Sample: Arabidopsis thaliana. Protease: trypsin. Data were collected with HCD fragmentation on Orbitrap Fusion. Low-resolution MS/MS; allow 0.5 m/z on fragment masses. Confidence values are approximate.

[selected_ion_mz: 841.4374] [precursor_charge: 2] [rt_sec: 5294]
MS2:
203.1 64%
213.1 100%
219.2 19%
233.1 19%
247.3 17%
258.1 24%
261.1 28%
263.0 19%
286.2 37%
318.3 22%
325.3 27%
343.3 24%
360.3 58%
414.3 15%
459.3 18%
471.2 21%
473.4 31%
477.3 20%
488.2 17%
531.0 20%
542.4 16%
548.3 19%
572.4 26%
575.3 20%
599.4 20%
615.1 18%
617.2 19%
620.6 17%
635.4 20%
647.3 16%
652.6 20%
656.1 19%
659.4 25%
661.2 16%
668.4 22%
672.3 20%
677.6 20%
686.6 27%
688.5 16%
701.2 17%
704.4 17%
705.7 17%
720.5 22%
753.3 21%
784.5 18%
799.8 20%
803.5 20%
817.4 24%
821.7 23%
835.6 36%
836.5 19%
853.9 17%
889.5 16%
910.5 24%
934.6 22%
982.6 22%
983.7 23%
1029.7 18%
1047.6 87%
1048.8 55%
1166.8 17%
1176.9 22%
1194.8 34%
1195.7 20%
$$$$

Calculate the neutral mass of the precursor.
The expression (m/z − 1.00728) × 2 evaluates to 1680.860 Da.

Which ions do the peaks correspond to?
203.1: y2, 318.3: y3, 488.2: y5, 635.4: y6, 213.1: b2, 360.3: b3, 473.4: b4, 704.4: b7, 817.4: b8, 1047.6: b10, 1194.8: b11, 599.4: b6-H2O, 686.6: b7-H2O, 1029.7: b10-H2O, 1048.8: b10 iso1, 1195.7: b11 iso1

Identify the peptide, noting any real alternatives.
IVFLGSSIDDFVADAI (prob. 99%)